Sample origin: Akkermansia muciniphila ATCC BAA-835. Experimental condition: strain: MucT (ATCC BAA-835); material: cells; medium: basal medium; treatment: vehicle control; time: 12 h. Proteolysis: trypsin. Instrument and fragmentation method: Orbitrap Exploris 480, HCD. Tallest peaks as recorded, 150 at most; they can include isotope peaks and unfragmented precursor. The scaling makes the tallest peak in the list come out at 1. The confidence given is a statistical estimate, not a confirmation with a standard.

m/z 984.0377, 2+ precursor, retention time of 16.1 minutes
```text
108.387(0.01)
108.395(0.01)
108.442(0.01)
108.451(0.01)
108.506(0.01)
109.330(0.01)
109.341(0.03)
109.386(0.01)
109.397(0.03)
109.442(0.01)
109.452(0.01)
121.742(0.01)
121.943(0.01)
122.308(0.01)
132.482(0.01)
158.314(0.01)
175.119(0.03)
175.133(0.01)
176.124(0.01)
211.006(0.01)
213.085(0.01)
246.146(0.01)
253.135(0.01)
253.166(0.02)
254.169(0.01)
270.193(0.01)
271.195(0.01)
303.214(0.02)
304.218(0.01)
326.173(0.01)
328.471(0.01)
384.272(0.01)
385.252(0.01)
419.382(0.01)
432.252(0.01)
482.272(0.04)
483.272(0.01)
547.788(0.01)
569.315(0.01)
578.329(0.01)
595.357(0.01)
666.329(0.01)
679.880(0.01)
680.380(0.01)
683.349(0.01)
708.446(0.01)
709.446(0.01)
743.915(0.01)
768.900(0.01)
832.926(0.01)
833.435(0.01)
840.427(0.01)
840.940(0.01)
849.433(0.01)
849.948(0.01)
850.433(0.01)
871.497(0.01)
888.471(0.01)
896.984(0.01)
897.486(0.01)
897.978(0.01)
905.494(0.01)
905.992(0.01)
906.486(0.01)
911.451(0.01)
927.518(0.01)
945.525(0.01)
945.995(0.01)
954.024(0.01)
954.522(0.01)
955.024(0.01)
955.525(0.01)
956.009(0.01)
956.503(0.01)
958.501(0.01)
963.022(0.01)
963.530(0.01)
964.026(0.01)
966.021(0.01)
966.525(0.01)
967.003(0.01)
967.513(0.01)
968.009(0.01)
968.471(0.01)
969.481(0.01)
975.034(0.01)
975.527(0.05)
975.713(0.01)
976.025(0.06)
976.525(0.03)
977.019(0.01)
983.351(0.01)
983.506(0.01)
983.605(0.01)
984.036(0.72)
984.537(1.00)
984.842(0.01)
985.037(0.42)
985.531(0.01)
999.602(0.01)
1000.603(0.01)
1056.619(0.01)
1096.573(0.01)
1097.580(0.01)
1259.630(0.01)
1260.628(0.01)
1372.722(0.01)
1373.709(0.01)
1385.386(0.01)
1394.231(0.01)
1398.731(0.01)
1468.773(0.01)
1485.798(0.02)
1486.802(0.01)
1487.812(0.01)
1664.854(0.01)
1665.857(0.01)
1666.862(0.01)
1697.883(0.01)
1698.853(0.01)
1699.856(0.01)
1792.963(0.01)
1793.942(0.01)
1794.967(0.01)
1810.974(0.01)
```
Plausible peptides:
- LRPDLIYKGPMNHEKR (confidence 99%)
Mods: none | Chemical formula: C87H143N27O23S | Theoretical neutral mass: 1966.0571 Da | Precursor mass error: +1.9 ppm | Matched intensity: 91% | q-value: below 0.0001 | Protein match: Beta-hexosaminidase Amuc_2136 (Amuc_2136, B2UPR7) | Protein positions: 351-366 | Organism: Akkermansia muciniphila | Observed mass: 1966.061 Da
Labelled peaks: 175.119 = y1+, 176.124 = y1+ M+1, 213.085 = internal PD, 253.166 = b2-NH3+, 254.169 = b2-NH3+ M+1, 270.193 = b2+, 271.195 = b2+ M+1, 303.214 = y2+, 304.218 = y2+ M+1, 326.173 = internal PDL, 432.252 = y3+, 482.272 = b4+, 483.272 = b4+ M+1, 569.315 = y4+, 578.329 = b5-NH3+, 595.357 = b5+, 666.329 = y5-NH3+, 683.349 = y5+, 708.446 = b6+, 709.446 = b6+ M+1, 832.926 = b14++, 840.427 = y14-H2O++, 840.940 = y14-NH3++, 849.433 = y14++, 871.497 = b7+, 888.471 = b15-NH3++, 896.984 = b15++, 897.486 = b15++ M+1, 911.451 = y7+, 968.471 = y8+, 969.481 = y8+ M+1, 975.034 = p-H2O++, 975.527 = p-NH3++, 976.025 = p-NH3++ M+1, 976.525 = p-NH3++ M+2, 977.019 = p-NH3++ M+3, 984.036 = p++, 984.537 = p++ M+1, 985.037 = p++ M+2, 985.531 = p++ M+3, 999.602 = b8+, 1000.603 = b8+ M+1, 1056.619 = b9+, 1096.573 = y9+, 1097.580 = y9+ M+1, 1259.630 = y10+, 1260.628 = y10+ M+1, 1372.722 = y11+, 1398.731 = b12+, 1468.773 = y12-NH3+, 1485.798 = y12+, 1486.802 = y12+ M+1, 1487.812 = y12+ M+2, 1664.854 = b14+, 1665.857 = b14+ M+1, 1666.862 = b14+ M+2, 1697.883 = y14+, 1792.963 = b15+